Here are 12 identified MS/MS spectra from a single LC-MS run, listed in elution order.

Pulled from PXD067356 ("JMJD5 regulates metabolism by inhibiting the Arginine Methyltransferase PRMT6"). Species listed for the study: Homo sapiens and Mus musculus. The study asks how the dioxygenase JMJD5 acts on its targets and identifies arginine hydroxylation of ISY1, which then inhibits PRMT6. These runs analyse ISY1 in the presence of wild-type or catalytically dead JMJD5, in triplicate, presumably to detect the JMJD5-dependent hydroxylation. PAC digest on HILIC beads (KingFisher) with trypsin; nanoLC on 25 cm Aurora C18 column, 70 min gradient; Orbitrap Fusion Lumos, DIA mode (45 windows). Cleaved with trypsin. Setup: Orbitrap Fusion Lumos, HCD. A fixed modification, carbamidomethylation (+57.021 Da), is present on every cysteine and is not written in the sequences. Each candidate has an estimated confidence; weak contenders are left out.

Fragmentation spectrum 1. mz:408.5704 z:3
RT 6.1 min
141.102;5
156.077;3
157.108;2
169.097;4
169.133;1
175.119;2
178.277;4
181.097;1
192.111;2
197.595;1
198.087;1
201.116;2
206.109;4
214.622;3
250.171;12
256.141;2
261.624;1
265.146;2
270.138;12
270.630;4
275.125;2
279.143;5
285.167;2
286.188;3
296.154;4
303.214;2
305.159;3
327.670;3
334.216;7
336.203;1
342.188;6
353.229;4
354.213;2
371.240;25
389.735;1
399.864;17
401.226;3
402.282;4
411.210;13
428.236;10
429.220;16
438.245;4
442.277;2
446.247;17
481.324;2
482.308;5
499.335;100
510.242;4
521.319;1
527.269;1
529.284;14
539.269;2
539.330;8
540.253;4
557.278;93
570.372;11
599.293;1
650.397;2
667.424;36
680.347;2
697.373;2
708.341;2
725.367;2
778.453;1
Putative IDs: {"RQGSQPAPVRK": "99%"}
Cleavages seen: 8 of 10 | Source protein: Probable ubiquitin carboxyl-terminal hydrolase MINDY-4 (MINDY4, Q4G0A6) | Residues whose order the peaks leave open: R1-Q2, R10-K11
Labelled peaks:
499.335: y4
557.278: b5
667.424: y6
429.220: b4
529.284: a5
411.210: b4-H2O
270.138: b5-H2O^2+
250.171: y4^2+
570.372: y5
334.216: y6^2+
342.188: b3
482.308: y4-NH3
141.102: int PA-CO
279.143: b5^2+
270.630: b5-NH3^2+
206.109: b4-H2O^2+
353.229: int PVR
540.253: b5-NH3
402.282: y3
169.097: int PA
327.670: b6^2+
286.188: y2-NH3
401.226: a4
697.373: a7
725.367: b7
285.167: b2
481.324: y4-H2O
303.214: y2
539.269: b5-H2O
650.397: y6-NH3
708.341: b7-NH3
521.319: int PAPVR
778.453: y7-NH3
389.735: y7-NH3^2+

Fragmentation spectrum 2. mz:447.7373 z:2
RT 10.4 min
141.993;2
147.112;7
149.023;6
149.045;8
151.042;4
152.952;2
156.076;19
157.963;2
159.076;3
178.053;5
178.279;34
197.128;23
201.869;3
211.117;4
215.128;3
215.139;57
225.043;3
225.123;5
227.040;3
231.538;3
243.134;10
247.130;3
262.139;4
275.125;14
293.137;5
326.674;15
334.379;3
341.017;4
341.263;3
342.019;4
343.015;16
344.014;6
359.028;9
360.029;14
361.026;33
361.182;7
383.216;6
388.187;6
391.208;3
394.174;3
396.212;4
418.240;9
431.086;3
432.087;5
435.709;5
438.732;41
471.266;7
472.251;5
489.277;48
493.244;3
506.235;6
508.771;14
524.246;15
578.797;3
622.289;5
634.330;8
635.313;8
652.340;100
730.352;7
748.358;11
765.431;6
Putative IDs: {"ELYARDK": "99%"}
Cleavages seen: 6 of 6 | Residues whose order the peaks leave open: none
Labelled peaks:
652.340: y5
215.139: a2
489.277: y4
438.732: precursor-H2O^2+
326.674: y5^2+
748.358: b6
243.134: b2
418.240: y3
635.313: y5-NH3
634.330: y5-H2O
147.112: y1
471.266: y4-H2O
730.352: b6-H2O
765.431: y6
506.235: int YARD
388.187: b3-H2O
383.216: y6^2+
225.123: b2-H2O
472.251: y4-NH3
262.139: y2
391.208: int YAR

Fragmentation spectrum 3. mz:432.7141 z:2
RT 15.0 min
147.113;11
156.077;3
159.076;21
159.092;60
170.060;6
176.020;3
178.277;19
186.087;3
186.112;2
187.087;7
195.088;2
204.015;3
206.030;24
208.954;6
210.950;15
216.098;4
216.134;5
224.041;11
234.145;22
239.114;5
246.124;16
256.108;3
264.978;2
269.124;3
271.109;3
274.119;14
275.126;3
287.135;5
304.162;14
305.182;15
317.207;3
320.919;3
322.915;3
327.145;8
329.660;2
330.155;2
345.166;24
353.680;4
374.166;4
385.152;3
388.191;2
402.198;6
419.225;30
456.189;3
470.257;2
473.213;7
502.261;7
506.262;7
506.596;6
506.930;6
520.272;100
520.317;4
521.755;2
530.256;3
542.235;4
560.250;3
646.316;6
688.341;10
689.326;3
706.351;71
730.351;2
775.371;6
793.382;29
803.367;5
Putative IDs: {"ASWTNASK": "99%"}
Cleavages seen: 7 of 7 | Residues whose order the peaks leave open: none
Labelled peaks:
520.272: y5
706.351: y6
159.092: imm. W
419.225: y4
793.382: y7
345.166: y6-NH3^2+
234.145: y2
159.076: b2
246.124: int SW-CO
305.182: y3
274.119: int SW
147.113: y1
688.341: y6-H2O
327.145: b3-H2O
502.261: y5-H2O
473.213: int WTNA
402.198: y4-NH3
775.371: y7-H2O
216.134: y2-H2O
287.135: int TNA
542.235: b5-H2O
216.098: int TN
374.166: int TNAS
353.680: y6^2+
560.250: b5
689.326: y6-NH3
186.087: int NA
269.124: int TNA-H2O
256.108: int SW-H2O
388.191: y7-H2O^2+

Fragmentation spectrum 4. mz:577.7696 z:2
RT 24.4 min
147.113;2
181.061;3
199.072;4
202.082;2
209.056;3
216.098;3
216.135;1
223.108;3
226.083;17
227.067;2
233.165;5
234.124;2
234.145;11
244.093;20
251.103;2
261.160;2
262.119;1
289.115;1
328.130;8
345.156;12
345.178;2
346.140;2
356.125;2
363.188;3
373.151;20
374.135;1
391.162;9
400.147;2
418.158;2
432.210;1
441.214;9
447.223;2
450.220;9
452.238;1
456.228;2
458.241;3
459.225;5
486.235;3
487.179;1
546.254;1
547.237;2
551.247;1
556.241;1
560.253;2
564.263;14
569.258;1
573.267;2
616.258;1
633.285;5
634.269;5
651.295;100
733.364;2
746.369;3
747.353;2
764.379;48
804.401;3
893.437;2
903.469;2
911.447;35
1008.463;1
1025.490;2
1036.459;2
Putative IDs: {"ENFLSNSESK": "99%"}
Cleavages seen: 9 of 9 | Source protein: Homeobox protein SIX4 (SIX4, Q9UIU6) | Residues whose order the peaks leave open: none
Labelled peaks:
651.295: y6
764.379: y7
911.447: y8
373.151: b3-H2O
244.093: b2
226.083: b2-H2O
564.263: y5
234.145: y2
391.162: b3
450.220: y4
634.269: y6-NH3
633.285: y6-H2O
233.165: int FL-CO
746.369: y7-H2O
363.188: y3
486.235: b4-H2O
216.098: a2
227.067: b2-NH3
547.237: y5-NH3
1025.490: y9
234.124: int NF-CO
345.178: y3-H2O
147.113: y1
747.353: y7-NH3
261.160: int FL
418.158: int SNSE
573.267: b5-H2O
456.228: y8^2+
893.437: y8-H2O
447.223: y8-H2O^2+
202.082: int SN
216.135: y2-H2O
569.258: precursor-NH3^2+
374.135: b3-NH3
546.254: y5-H2O
432.210: y4-H2O
262.119: int NF
1008.463: y9-NH3
289.115: int SNS

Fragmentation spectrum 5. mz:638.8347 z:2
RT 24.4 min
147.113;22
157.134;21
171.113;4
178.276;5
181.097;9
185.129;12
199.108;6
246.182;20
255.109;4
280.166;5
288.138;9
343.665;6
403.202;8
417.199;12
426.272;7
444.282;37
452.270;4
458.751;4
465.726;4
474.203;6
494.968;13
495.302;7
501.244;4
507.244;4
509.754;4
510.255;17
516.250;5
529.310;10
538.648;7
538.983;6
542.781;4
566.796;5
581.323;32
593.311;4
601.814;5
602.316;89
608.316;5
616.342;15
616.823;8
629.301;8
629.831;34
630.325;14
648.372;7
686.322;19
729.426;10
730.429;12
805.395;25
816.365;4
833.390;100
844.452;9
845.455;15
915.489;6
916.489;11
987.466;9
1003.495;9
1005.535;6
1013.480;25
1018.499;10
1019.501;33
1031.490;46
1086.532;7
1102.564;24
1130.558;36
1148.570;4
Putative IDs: {"DRTQQGFPTVK": "99%"}
Cleavages seen: 9 of 10 | Residues whose order the peaks leave open: T3-Q4
Labelled peaks:
833.390: b7
1031.490: b9
444.282: y4
1130.558: b10
629.831: precursor-H2O^2+
581.323: y10^2+
805.395: a7
1013.480: b9-H2O
1102.564: a10
147.113: y1
246.182: y2
686.322: b6
630.325: precursor-NH3^2+
417.199: b7^2+
1003.495: a9
181.097: int PT-H2O
629.301: b5
648.372: y6
426.272: y4-H2O
1005.535: y9
199.108: int PT
343.665: b6^2+
516.250: b9^2+
171.113: int PT-CO
507.244: b9-H2O^2+
255.109: b2-NH3
501.244: b4
465.726: b8^2+
816.365: b7-NH3

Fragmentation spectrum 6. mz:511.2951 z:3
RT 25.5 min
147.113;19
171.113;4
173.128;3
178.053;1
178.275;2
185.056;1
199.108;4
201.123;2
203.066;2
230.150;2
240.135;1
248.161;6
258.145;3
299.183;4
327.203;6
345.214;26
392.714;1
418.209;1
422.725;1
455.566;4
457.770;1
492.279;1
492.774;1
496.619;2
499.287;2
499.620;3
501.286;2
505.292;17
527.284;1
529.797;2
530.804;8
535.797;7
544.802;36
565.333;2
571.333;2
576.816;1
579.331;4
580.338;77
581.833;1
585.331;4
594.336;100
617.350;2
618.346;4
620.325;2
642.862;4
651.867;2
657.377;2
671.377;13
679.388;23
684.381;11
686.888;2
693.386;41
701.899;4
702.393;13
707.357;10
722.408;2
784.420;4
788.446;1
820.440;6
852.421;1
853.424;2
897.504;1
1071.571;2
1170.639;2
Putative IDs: {"AARAARFGISSVPTK": "99%"}
Cleavages seen: 9 of 14 | Residues whose order the peaks leave open: A1-R3, A5-F7, G8-I9
Labelled peaks:
594.336: b12^2+
693.386: b14^2+
544.802: b11^2+
345.214: y3
147.113: y1
505.292: precursor-H2O^3+
684.381: b14-H2O^2+
535.797: b11-H2O^2+
248.161: y2
327.203: y3-H2O
618.346: y6
642.862: b13^2+
171.113: int GI
199.108: int PT
299.183: b3
585.331: b12-H2O^2+
784.420: b8-NH3
173.128: int IS-CO
258.145: int GIS
501.286: b10^2+
686.888: y13-NH3^2+
617.350: y12^2+
230.150: y2-H2O
1170.639: b12-NH3
722.408: y14-NH3^2+
1071.571: b11-NH3
201.123: int IS
492.279: b10-H2O^2+
392.714: b8-NH3^2+
240.135: int GIS-H2O
788.446: y8
457.770: b9^2+
897.504: b9-NH3
492.774: b10-NH3^2+
581.833: y11^2+

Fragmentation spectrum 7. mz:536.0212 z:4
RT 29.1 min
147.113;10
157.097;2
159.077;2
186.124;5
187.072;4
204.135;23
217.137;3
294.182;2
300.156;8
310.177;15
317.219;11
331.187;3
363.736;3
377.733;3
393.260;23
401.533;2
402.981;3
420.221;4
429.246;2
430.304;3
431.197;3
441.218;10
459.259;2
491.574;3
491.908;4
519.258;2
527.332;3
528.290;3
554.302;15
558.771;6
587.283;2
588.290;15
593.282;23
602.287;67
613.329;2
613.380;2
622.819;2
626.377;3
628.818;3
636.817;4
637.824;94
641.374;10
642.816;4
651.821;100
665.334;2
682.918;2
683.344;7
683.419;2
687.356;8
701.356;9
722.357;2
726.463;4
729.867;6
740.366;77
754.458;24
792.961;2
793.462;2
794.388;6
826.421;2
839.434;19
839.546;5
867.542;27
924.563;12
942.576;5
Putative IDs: {"TRMQNQRGSGSVVGELMYK": "99%"}
Cleavages seen: 9 of 18 | Source protein: Electrogenic aspartate/glutamate antiporter SLC25A12, mitochondrial (SLC25A12, O75746) | Residues whose order the peaks leave open: T1-G10
Labelled peaks:
651.821: b12^2+
740.366: y6
602.287: b11^2+
593.282: b11-H2O^2+
839.434: y7
310.177: y2
554.302: y4
147.113: y1
441.218: y3
701.356: b13^2+
300.156: int GEL
683.344: y5
558.771: b10^2+
794.388: b15^2+
729.867: b14^2+
420.221: y7^2+
642.816: b12-H2O^2+
187.072: int GE
431.197: int GELM
722.357: y6-H2O
665.334: y5-H2O
157.097: int VG
159.077: int GE-CO

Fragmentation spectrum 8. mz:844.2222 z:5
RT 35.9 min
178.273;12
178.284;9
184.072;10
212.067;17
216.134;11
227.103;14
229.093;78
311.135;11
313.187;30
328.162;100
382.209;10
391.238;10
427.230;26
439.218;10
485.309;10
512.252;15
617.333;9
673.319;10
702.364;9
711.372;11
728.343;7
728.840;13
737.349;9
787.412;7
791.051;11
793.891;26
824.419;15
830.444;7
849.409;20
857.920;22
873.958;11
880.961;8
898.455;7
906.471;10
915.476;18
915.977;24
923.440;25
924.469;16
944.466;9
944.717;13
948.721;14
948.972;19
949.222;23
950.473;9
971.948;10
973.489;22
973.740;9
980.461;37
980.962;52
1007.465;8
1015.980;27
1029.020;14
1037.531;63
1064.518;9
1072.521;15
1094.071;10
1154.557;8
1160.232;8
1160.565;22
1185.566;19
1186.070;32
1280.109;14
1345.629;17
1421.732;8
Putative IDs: {"NNVVPSKPGASAISHTVSTPELANMQLQGSHNYSTAHMLK": "90%"}
Cleavages seen: 19 of 39 | Source protein: Tyrosine-protein phosphatase non-receptor type 14 (PTPN14, Q15678) | Residues whose order the peaks leave open: P5-K7, P8-V17, P20-E21, G29-H31, S34-H37, M38-K40
Labelled peaks:
328.162: b3
229.093: b2
1037.531: b21^2+
980.962: y17^2+ isotope
980.461: y17^2+
1186.070: y21^2+ isotope
313.187: int NVV
1015.980: y18^2+
427.230: b4
793.891: y14^2+
923.440: y16^2+
915.977: b19-NH3^2+
857.920: y15^2+
1160.565: y33^3+ isotope
849.409: y15-NH3^2+
1185.566: y21^2+
915.476: b27^3+
212.067: b2-NH3
1345.629: y12
1072.521: y19^2+
1029.020: b21-NH3^2+
227.103: int PE
728.840: y13-NH3^2+
311.135: b3-NH3
216.134: int SK
873.958: b18^2+
1094.071: b22^2+
673.319: y12^2+
391.238: y3
971.948: y17-NH3^2+
1064.518: y9
737.349: y13^2+
950.473: y8
1007.465: y18-NH3^2+
1160.232: y33^3+
728.343: y13-H2O^2+
787.412: y7
830.444: b17^2+

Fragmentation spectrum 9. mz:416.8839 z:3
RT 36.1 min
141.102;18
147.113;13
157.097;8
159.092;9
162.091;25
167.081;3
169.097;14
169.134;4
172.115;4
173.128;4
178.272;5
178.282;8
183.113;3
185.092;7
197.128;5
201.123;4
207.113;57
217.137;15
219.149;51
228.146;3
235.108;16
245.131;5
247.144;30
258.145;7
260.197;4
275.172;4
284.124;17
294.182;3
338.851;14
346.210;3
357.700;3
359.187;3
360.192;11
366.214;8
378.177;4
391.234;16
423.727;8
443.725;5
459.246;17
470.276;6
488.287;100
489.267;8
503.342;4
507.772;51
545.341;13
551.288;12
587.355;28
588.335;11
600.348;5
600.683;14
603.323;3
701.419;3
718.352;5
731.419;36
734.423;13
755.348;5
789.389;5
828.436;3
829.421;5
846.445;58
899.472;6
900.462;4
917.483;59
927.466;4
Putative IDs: {"FSPADWERLK": "99%"}
Cleavages seen: 8 of 9 | Residues whose order the peaks leave open: E7-R8
Labelled peaks:
917.483: y7
846.445: y6
207.113: a2
507.772: y8^2+
731.419: y5
141.102: int PA-CO
459.246: y7^2+
284.124: int PAD
235.108: b2
338.851: y8^3+
169.097: int PA
545.341: y4
147.113: y1
551.288: y9^2+
159.092: imm. W
366.214: y5^2+
423.727: y6^2+
157.097: int SP-CO
185.092: int SP
899.472: y7-H2O
829.421: y6-NH3
755.348: int PADWER
260.197: y2
900.462: y7-NH3
828.436: y6-H2O
357.700: y5-NH3^2+
167.081: int SP-H2O

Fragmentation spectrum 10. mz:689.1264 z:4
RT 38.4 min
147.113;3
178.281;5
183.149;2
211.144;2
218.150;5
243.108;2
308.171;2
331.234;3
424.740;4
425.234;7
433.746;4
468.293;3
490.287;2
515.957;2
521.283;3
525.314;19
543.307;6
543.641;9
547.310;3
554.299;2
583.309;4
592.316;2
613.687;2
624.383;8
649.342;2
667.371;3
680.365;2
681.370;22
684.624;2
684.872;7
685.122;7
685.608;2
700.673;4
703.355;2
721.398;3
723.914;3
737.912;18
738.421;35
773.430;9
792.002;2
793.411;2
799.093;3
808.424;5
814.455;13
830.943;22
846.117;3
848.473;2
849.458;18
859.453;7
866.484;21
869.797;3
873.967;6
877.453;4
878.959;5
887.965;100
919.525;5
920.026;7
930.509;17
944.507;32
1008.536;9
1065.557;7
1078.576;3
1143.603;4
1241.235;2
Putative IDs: {"VSEYARRFGVPVIADGGIQNVGHIAK": "99%"}
Cleavages seen: 15 of 25 | Residues whose order the peaks leave open: V1-V10, P11-V12
Labelled peaks:
887.965: b17^2+
738.421: y7
944.507: b18^2+
830.943: b15^2+
681.370: b12^2+
866.484: y8
525.314: y5
737.912: b13^2+
849.458: y8-NH3
773.430: b14^2+
1008.536: b19^2+
624.383: y6
685.122: precursor-NH3^4+ isotope
859.453: b16^2+
1065.557: b20^2+
425.234: y8-NH3^2+
684.872: precursor-NH3^4+
218.150: y2
878.959: b17-H2O^2+
808.424: b23^3+
1143.603: b22^2+
583.309: b10^2+
433.746: y8^2+
468.293: y4
147.113: y1
869.797: b25^3+
331.234: y3
846.117: b24^3+
721.398: y7-NH3
547.310: y11^2+
592.316: b17^3+
554.299: b15^3+
308.171: int GHI
684.624: precursor-H2O^4+
515.957: b14^3+
243.108: int QN
490.287: y9^2+

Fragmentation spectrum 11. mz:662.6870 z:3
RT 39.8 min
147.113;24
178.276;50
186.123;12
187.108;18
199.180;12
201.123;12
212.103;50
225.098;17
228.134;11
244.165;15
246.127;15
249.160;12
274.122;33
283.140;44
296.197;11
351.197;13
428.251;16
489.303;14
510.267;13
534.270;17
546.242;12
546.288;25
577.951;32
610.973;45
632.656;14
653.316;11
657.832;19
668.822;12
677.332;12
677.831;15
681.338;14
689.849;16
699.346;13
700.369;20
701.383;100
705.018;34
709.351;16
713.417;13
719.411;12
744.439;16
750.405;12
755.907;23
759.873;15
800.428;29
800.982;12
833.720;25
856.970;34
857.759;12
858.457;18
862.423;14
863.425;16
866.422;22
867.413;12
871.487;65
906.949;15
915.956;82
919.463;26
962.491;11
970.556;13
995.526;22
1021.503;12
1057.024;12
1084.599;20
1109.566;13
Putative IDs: {"LCLTVYQLHALQPNSTK": "90%"}
Cleavages seen: 6 of 16 | Source protein: Protein rogdi homolog (ROGDI, Q9GZN7) | Residues whose order the peaks leave open: L1-C2, T4-V5, Y6-L8, H9-Q12, P13-T16
Labelled peaks:
856.970: y15^2+
274.122: b2
800.428: y14^2+
546.288: y5
147.113: y1
995.526: y9
700.369: y12^2+
246.127: a2
Looks chimeric with: HSPSHPVGPKPHLDNMVPNALNVGLPDLQTK, 5+, precursor 662.75. Ions: b2 225.098, y4 489.303, b5 546.242, y6 701.383, y8 871.487, y9 970.556, y10 1084.599

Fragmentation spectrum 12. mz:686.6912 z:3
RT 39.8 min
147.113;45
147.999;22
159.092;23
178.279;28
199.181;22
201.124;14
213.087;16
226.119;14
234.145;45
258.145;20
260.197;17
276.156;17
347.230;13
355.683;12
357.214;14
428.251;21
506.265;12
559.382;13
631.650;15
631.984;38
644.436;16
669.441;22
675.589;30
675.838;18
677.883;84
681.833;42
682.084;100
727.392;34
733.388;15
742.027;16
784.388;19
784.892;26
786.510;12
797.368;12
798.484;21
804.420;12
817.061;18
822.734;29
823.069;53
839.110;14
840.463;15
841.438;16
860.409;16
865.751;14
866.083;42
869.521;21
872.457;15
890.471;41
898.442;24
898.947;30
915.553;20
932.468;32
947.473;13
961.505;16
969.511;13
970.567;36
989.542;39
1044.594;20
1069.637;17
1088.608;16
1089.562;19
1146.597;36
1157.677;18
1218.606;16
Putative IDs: {"IRSNQQLEQDLNIMDIK": "85%", "IRSNQQLEQDLNLMDIK": "15%"}
Mass alone cannot separate the I and L versions.
Cleavages seen: 8 of 16 | Residues whose order the peaks leave open: I1-Q6, D10-L11, N12-I13, M14-D15
Labelled peaks for the first candidate:
147.113: y1
727.392: b6
1089.562: y9
260.197: y2
961.505: y8
1218.606: y10
840.463: b7
733.388: y6
357.214: y3-H2O
947.473: b16-H2O^2+
969.511: b8
506.265: y4
355.683: b6-NH3^2+
Looks chimeric with: QSLEENIVILSK, 2+, precursor 686.89. Ions: y2 234.145, y3 347.230, y5 559.382, y7 786.510, y8 915.553, y9 1044.594, y10 1157.677